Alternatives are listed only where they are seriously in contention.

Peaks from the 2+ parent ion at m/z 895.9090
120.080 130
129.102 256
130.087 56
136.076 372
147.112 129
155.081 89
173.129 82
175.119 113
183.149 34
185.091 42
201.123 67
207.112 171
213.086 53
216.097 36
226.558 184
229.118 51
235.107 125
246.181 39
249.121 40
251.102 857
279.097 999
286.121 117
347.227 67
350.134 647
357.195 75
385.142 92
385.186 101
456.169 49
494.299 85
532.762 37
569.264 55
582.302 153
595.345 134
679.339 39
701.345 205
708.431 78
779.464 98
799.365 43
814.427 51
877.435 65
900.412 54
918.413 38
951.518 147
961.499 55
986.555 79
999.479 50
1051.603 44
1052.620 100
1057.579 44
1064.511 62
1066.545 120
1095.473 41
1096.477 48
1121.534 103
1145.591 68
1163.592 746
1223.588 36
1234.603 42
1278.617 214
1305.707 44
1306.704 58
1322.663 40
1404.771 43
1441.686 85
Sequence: DYAYDPDGDALTFTVK, confident, 99%
Monoisotopic mass: 1789.8047 Da
Precursor mass error: -0.7 ppm
Share of listed intensity explained: 72%
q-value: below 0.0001
Source protein: Uncharacterized protein (Ferpe_1343, H9UD27)
Protein positions: 241-256
Organism: Fervidobacterium pennivorans
Order taken from the database: D1-Y2, G8-D9
Marked peaks:
Imm-F: 120.08
y1-H2O: 129.10
y1-NH3: 130.09
Imm-Y: 136.08
y1: 147.11
internal TV-CO: 173.13
internal DP-CO: 185.09
internal TV: 201.12
internal YA-CO: 207.11
internal DP: 213.09
internal YA: 235.11
y2: 246.18
internal TF: 249.12
a2: 251.10
b2: 279.10
y3: 347.23
b3: 350.13
internal PDGDA: 456.17
y4: 494.30
y11^2+: 582.30
y5: 595.35
y6: 708.43
y7: 779.46
y9: 951.52
y10: 1066.55
y11-H2O: 1145.59
y11: 1163.59
y12: 1278.62
y13: 1441.69

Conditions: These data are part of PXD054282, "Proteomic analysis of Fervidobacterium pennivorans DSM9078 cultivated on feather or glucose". Species of origin: Fervidobacterium pennivorans DSM 9078. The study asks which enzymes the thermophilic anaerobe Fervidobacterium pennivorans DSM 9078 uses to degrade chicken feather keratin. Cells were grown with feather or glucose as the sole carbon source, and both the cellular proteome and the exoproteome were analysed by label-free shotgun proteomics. Sample details: strain: DSM 9078; genome: CP003260. Proteins were digested with trypsin. Data were collected on Orbitrap Exploris 480.